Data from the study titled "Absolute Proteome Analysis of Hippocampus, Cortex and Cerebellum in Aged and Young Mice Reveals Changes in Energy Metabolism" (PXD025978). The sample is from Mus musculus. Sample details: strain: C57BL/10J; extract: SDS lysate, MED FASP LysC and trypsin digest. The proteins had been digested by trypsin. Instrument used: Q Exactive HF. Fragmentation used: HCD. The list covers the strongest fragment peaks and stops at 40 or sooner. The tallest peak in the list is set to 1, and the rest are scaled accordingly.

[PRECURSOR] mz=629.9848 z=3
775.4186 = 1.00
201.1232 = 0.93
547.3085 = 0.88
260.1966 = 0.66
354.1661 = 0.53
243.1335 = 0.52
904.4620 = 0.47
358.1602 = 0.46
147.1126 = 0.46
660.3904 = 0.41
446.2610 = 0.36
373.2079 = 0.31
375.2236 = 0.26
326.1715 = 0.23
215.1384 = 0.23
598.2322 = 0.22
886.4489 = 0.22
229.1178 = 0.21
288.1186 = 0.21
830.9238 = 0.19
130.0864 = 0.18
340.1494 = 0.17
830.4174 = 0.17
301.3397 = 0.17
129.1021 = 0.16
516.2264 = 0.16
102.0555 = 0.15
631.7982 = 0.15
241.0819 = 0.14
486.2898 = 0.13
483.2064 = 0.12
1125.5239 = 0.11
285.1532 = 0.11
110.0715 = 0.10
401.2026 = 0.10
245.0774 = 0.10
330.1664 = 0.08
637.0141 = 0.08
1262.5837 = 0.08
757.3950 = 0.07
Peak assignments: 147.11 [y1], 373.21 [y3], 486.29 [y4], 1125.52 [y10], 1262.58 [y11], 631.80 [y11^2+], 830.42 [y15^2+], 229.12 [b2], 129.10 [y1-H2O], 130.09 [y1-NH3], 201.12 [a2], 285.15 [int. LGN], 326.17 [int. DLP], 102.06 [immonium E], 110.07 [immonium H], 830.92 [y15^2+ iso1]
Top hit: DLGNIIHNLCGHDLPEK (confidence 90%)
PTMs: none | Chemical formula: C81H130N24O26S | Monoisotopic mass: 1886.9309 Da | Precursor mass error: +0.9 ppm | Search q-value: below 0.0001 | Precursor neutral mass: 1886.933 Da | Order not shown by the fragments: D1-L2, G3-I6, N8-D13, P15-E16